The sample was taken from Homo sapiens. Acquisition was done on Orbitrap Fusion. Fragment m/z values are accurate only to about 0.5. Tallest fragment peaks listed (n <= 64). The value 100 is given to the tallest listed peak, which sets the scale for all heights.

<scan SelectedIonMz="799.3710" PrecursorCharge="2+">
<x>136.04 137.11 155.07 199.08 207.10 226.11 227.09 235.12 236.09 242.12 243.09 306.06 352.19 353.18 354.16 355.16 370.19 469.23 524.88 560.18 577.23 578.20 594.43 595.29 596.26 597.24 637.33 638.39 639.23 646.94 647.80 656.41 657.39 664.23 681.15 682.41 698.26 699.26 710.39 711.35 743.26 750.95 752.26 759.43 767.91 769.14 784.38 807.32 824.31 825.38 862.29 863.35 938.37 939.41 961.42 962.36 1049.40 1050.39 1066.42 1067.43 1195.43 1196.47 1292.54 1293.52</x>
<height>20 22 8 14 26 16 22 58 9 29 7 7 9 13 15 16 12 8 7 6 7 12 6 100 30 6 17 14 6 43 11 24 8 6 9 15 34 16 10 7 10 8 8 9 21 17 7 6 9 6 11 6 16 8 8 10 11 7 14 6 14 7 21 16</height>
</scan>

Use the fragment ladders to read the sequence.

Precursor neutral mass is 1596.727 Da (m/z 799.3710, charge state 2+).

y ladder, starting at 19.018 for water plus a proton, read from the C-terminus:
y 155.07: +136.05 = a gap, left open
y 242.12: +87.05 = S
y 370.19: +128.07 = K/Q
y 595.29: +225.10 = a gap (could be K/Q + P, in either order)
y 710.39: +115.10 = D
y 824.31: +113.92 = N
y 938.37: +114.06 = N
y 1066.42: +128.05 = K/Q
y 1195.43: +129.01 = E
y 1292.54: +97.11 = P
The gap from the last y ion to the whole peptide (MH+) is 305.19, which corresponds to a gap, left open

b series, N-terminal residue first, counted from a proton (1.007):
b2 235.12: +234.11 = a gap (could be A + Y, or F + S, or H + P, or M(+15.99) + S, in either order)
b3 306.06: +70.94 = A

Putting the steps together: [234.11 Da]APE(K/Q)NND[225.10 Da](K/Q)S[136.05 Da]. This is not a full sequence.

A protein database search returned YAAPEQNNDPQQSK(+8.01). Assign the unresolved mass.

Gap 234.11 -> YA (234.100)
Gap 225.10 -> PQ (225.111)
Gap 136.05 -> K(+8.01) (136.109)
Calculated mass 1596.726 Da; observed 1596.727 Da.

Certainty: firm, 99%
What each peak is:
155.07 → y_1
242.12 → y_2
370.19 → y_3
595.29 → y_5
710.39 → y_6
824.31 → y_7
938.37 → y_8
1066.42 → y_9
1195.43 → y_10
1292.54 → y_11
646.94 → y_11²⁺
682.41 → y_12²⁺
235.12 → b_2
306.06 → b_3
137.11 → y_1-H2O
352.19 → y_3-H2O
353.18 → y_3-NH3
577.23 → y_5-H2O
578.20 → y_5-NH3
807.32 → y_7-NH3
1049.40 → y_9-NH3
524.88 → y_9-H2O²⁺
207.10 → a_2
596.26 → y_5+i
825.38 → y_7+i
939.41 → y_8+i
1050.39 → y_9-NH3+i
1067.43 → y_9+i
1196.47 → y_10+i
1293.52 → y_11+i